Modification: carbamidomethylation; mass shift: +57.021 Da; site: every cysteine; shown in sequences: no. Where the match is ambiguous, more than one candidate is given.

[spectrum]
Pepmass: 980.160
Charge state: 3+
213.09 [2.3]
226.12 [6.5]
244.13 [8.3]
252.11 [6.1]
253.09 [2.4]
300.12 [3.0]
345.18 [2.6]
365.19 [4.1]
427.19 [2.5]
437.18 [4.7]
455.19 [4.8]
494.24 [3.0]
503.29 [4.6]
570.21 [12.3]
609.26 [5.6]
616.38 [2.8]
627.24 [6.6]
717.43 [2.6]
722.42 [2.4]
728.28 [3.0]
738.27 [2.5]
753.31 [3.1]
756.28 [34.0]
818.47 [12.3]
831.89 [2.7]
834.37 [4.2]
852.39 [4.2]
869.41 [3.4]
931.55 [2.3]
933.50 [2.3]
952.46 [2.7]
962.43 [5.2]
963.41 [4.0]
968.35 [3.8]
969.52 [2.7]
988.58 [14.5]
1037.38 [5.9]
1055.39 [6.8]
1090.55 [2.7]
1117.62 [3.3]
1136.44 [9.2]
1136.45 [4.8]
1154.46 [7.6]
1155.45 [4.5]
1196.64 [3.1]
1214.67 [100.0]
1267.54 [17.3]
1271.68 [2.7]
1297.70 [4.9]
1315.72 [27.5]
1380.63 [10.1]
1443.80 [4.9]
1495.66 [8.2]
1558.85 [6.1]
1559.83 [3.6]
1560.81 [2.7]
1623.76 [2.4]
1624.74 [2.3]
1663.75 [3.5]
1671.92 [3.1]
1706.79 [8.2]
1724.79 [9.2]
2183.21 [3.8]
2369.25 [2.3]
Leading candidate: [Acetyl]-STSHDGEPDSVLIDKTPEGITTITINR [0.99]
PTMs: acetylation on the N-terminus
Molecular formula: C124H204N34O48
Monoisotopic mass: 2937.4567 Da
Explained intensity: 79%
Bond coverage: 19 of 26
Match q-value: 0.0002
Protein: Carnitinyl-CoA dehydratase (BJF96_g9108, A0AA44WA13)
Location: 2-28
Identified fragments:
b2-H2O 213.09
internal DK 244.13
internal HD 253.09
b3-H2O 300.12
internal DKT 345.18
a4 427.19
b4-H2O 437.18
b4 455.19
y4 503.29
b5 570.21
y5 616.38
b6 627.24
y6 717.43
a7 728.28
b7-H2O 738.27
b7 756.28
y7 818.47
y8 931.55
b9 968.35
y9 988.58
b10-H2O 1037.38
b10 1055.39
y10 1117.62
b11-H2O 1136.45
b11 1154.46
y11 1214.67
b12 1267.54
y12-H2O 1297.70
y12 1315.72
b13 1380.63
y13 1443.80
b14 1495.66
y14 1558.85
b15 1623.76
y15 1671.92
b16-H2O 1706.79
b16 1724.79
y20 2183.21
y22 2369.25

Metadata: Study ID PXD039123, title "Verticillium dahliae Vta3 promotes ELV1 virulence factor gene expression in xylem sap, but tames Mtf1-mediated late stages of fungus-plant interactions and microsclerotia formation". Sample species: Verticillium dahliae JR2. Sample conditions: strain: JR2; material: mycelium; medium: potato dextrose medium; time: 5 days growth; extract: GFP-Trap pull-down eluate. The enzyme used for digestion was trypsin. MS used: Q Exactive HF. Fragments with a clear isotope pattern were recalculated as singly charged ions.